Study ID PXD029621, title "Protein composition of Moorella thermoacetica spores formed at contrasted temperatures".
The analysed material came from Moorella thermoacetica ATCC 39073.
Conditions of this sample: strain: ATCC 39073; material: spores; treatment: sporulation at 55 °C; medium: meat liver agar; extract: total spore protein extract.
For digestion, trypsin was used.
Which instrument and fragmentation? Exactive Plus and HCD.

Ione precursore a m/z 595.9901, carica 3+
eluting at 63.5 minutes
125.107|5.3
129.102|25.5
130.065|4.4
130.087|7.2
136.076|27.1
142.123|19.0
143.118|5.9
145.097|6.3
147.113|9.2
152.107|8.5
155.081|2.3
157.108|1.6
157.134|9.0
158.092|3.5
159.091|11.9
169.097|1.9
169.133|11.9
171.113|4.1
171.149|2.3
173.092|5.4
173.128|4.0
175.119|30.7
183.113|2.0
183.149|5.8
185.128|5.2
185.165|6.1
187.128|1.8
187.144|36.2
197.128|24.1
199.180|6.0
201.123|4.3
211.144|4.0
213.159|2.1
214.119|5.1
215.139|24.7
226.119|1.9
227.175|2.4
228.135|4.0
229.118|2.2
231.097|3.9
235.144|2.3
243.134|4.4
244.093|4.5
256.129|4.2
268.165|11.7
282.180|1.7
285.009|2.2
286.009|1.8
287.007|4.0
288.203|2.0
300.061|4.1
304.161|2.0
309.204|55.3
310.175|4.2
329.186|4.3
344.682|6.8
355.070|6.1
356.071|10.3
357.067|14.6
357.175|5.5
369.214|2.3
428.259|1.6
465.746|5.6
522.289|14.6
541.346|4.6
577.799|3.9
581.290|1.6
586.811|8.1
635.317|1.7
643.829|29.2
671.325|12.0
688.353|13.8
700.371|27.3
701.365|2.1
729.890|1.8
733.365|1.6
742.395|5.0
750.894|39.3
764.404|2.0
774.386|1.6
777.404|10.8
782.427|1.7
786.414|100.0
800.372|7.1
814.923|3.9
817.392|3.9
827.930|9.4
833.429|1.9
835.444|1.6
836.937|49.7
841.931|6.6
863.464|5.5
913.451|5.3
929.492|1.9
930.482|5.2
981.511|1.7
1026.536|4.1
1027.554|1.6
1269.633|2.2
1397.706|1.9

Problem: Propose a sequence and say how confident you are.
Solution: LTATLNELLEPMRER, 0.99

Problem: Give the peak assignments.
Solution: 145.097 = internal TA-CO, 155.081 = internal TA-H2O, 157.108 = y1-H2O, 158.092 = y1-NH3, 173.092 = internal TA, 175.119 = y1, 187.144 = a2, 197.128 = b2-H2O, 199.180 = internal LL-CO, 215.139 = b2, 227.175 = internal LL, 228.135 = internal LN, 243.134 = internal EL, 244.093 = internal NE, 268.165 = b3-H2O, 304.161 = y2, 344.682 = y5++, 357.175 = internal LNE, 369.214 = b4-H2O, 465.746 = y7++, 522.289 = y8++, 577.799 = y9-H2O++, 586.811 = y9++, 635.317 = y10-NH3++, 643.829 = y10++, 671.325 = y5-NH3, 688.353 = y5, 700.371 = y11++, 750.894 = y12++, 777.404 = y13-H2O++, 786.414 = y13++, 800.372 = y6-NH3, 817.392 = y6, 827.930 = y14-H2O++, 836.937 = y14++, 913.451 = y7-NH3, 930.482 = y7, 1026.536 = y8-NH3, 1269.633 = y10-NH3

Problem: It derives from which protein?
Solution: Tryptophan--tRNA ligase (trpS, Q2RH70), residues 279 to 293.

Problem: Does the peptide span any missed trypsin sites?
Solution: Total missed: 1 (after R13).